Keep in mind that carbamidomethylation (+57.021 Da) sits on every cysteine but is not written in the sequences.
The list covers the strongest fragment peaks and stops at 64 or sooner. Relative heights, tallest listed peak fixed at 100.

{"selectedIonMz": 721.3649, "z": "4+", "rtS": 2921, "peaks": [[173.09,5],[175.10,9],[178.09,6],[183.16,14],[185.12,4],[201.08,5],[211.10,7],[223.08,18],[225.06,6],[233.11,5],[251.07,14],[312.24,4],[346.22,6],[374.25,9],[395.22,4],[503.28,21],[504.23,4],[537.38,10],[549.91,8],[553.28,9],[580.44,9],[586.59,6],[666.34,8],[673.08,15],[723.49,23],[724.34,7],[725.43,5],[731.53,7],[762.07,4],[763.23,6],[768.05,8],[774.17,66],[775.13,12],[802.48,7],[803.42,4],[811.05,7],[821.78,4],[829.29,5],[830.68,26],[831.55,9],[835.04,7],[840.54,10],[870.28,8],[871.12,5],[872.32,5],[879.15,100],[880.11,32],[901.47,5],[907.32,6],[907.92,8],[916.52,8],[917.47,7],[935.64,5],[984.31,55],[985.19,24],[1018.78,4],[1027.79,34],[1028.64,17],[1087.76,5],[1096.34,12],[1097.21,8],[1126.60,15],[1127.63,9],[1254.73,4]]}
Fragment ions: y(1) 175.10, a(2) 223.08, b(2)-H2O 233.11, b(2) 251.07, b(3)-H2O 346.22, y(3) 374.25, y(4) 503.28, y(4) 13C 504.23, y(9)^2+ 537.38, y(12)^2+ 673.08, y(13)^2+ 723.49, y(6) 731.53, y(14)^2+ 774.17, y(7) 802.48, y(7) 13C 803.42, b(7) 829.29, y(15)^2+ 830.68, y(23)^3+ 840.54, y(16)^2+ 879.15, b(8) 916.52, y(17)^2+ 935.64, y(18)^2+ 984.31, y(19)^2+ 1027.79, y(20)^2+ 1096.34, b(10) 1126.60, b(10) 13C 1127.63
Interpretation: YSIAEQHSPLPLTTGVDRDALDEAQR (firm, 99%)
Monoisotopic mass: 2881.4206 Da
Explained intensity: 62%
Bonds covered: 17 of 25
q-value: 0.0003
Protein: Uncharacterized protein (30M24.380, Q586P5)
Position in protein: 215-240
Neutral mass: 2881.430 Da

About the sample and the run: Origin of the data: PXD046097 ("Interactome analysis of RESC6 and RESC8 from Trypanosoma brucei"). The sample was obtained from Trypanosoma brucei. Recorded for this sample: strain: procyclic form 29-13; material: mitochondrial extract; extract: streptavidin pulldown of biotinylated proteins; genotype: RESC8-TurboID, RESC14 RNAi. The enzyme used for digestion was trypsin. How were the spectra acquired? On Orbitrap Fusion Lumos, using HCD. The fragment scans are low resolution (about ±0.5 m/z).